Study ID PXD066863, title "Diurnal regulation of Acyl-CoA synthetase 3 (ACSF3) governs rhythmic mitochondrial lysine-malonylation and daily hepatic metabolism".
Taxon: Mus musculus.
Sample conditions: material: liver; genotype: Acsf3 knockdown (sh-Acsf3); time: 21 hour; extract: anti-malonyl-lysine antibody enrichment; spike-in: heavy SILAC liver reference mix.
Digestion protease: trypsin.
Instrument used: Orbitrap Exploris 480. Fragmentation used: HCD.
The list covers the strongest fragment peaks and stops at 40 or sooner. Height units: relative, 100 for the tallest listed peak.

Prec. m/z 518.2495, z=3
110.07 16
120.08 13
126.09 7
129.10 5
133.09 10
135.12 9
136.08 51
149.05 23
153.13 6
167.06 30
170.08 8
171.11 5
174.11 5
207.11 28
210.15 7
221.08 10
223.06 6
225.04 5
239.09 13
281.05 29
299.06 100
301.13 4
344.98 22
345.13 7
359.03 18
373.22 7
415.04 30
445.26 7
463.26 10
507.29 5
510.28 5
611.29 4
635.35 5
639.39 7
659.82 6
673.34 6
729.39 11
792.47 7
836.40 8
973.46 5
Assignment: AYPTFHYYHYGK[Label:13C(6)]
Probability correct: 0.99
Formula: C71[13C]6H95N17O18
Matched intensity: 30%
Bonds covered: 9 of 11
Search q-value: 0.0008
Protein: Protein disulfide-isomerase A5 (Pdia5, Q921X9)
Residues: 470-481
Taxon: Mus musculus
Neutral mass: 1551.727 Da
Assignments:
- y1, 153.13
- y2, 210.15
- y3, 373.22
- y4, 510.28
- y5, 673.34
- y6, 836.40
- y7, 973.46
- y9 2+, 611.29
- y10 2+, 659.82
- y1-H2O, 135.12
- a2, 207.11
- Imm-H, 110.07
- Imm-F, 120.08
- Imm-Y, 136.08